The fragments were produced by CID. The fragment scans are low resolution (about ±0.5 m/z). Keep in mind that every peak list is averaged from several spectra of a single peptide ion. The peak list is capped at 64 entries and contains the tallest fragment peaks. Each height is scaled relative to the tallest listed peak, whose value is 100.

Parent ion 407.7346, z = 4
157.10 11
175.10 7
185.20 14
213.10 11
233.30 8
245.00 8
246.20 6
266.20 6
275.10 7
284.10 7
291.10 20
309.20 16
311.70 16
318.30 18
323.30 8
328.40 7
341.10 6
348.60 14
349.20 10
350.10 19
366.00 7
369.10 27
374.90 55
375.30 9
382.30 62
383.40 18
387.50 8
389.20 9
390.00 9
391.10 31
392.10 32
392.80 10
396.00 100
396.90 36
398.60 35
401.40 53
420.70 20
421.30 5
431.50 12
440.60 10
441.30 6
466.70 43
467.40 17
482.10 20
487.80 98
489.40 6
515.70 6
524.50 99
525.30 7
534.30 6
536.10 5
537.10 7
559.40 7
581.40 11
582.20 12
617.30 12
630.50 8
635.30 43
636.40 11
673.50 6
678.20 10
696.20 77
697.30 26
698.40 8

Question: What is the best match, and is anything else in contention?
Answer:
1. IAIAPDDIAITLHHK (99%)

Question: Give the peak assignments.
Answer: 524.50 [y9++]; 696.20 [b7]; 374.90 [y6++]; 635.30 [y5]; 466.70 [y8++]; 369.10 [b4]; 697.30 [b7 iso1]; 482.10 [y13+++]; 350.10 [y9+++]; 318.30 [y5++]; 311.70 [y8+++]; 185.20 [b2 or b4++]; 348.60 [b7++]; 582.20 [y10++]; 617.30 [y5-H2O]; 157.10 [a2]; 636.40 [y5 iso1]; 581.40 [b6]; 440.60 [b9++]; 630.50 [y11++]; 284.10 [y2]; 534.30 [y4]; 266.20 [y2-H2O]; 421.30 [y3]

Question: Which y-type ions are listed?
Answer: y2, y3, y4, y5, y6, y8, y9, y10, y11 and y13.